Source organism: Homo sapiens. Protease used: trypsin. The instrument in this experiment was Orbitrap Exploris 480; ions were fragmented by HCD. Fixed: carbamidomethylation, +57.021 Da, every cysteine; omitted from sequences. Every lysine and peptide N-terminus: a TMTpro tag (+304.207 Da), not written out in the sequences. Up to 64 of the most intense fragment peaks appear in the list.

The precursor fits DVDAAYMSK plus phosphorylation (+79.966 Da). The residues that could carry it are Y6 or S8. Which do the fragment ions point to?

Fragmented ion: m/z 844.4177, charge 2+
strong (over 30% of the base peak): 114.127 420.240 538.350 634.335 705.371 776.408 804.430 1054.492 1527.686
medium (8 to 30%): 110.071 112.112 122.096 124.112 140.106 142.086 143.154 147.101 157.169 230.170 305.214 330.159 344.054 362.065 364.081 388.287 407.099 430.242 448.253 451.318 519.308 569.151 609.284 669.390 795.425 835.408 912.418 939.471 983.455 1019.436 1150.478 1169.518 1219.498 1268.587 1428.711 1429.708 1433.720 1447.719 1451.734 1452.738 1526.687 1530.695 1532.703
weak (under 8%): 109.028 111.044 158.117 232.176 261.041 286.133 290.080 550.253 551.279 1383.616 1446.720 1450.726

The fragment evidence, y2 at 538.350, y3 at 669.390 and b6 at 1019.436, agrees with Y6 but not with S8. Assigned site Y6: DVDAAY[Phospho]MSK.

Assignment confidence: 99%
Identified fragments: 305.21 is tag ion | 420.24 is b1 | 451.32 is y1 | 519.31 is b2 | 538.35 is y2 | 634.34 is b3 | 669.39 is y3 | 705.37 is b4 | 776.41 is b5 | 795.43 is precursor-H3PO4++ | 835.41 is precursor-H2O++ | 912.42 is y4 | 983.46 is y5 | 1019.44 is b6 | 1054.49 is y6 | 1150.48 is b7 | 1169.52 is y7 | 1219.50 is b8-H2O | 1268.59 is y8